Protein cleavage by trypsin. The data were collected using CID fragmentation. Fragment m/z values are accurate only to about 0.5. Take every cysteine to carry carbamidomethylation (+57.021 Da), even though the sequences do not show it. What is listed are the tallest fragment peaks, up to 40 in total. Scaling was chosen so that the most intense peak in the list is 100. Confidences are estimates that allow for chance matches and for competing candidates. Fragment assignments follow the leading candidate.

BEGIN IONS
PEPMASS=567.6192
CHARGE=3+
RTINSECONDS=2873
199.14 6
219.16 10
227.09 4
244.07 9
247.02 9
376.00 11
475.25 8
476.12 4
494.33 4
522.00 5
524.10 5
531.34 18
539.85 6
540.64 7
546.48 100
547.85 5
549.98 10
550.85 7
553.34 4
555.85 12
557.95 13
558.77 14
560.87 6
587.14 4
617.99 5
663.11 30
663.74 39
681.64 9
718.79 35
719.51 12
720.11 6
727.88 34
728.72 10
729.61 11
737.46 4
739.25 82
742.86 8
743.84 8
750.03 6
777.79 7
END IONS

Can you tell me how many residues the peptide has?
14 residues.

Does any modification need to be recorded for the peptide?
Yes. Present: oxidation on M1.

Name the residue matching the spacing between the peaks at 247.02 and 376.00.
The spacing of 128.98 matches glutamate (E), whose residue mass is 129.04.

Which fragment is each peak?
219.16: a2
227.09: y2-NH3
244.07: y2
247.02: b2
376.00: b3
494.33: y4
547.85: b9²⁺
663.74: y11²⁺
727.88: y12²⁺
729.61: b12²⁺

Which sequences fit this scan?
{"M[+15.9949]VEPQHLDQLLHPQ": "99%"}

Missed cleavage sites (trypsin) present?
The peptide contains none.

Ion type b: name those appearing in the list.
b2, b3, b9 and b12.

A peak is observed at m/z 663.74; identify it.
The ion observed at m/z 663.74 is y11²⁺. It represents the last 11 residues (PQHLDQLLHPQ), charge 2+.